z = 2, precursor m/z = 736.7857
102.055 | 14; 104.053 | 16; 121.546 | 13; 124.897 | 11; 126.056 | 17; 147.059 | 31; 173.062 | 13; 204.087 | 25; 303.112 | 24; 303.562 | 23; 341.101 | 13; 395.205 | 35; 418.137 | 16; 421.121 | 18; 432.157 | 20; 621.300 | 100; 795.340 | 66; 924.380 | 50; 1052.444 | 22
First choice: MDC(pam)QEC(pam)PEGYR
Confidence: very strong, 99%
Modifications: propionamide on C3 and propionamide on C6
Backbone bonds with an ion: 5 of 10
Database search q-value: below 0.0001
Stretches of unproven order: M1-C3, P7-E8, G9-R11
Labelled peaks:
395.205 → y3
621.300 → y5
795.340 → y6
924.380 → y7
1052.444 → y8
421.121 → b3
303.112 → internal C(pam)Q
418.137 → internal DC(pam)Q
432.157 → internal C(pam)QE
102.055 → Imm-E
104.053 → Imm-M

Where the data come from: Organism(s): Bos taurus. Sample conditions: strain: German Holstein; material: kidney cortex and medulla; medium: total mixed ration, 15% crude protein. Protease: trypsin. Acquisition was done on Q Exactive HF.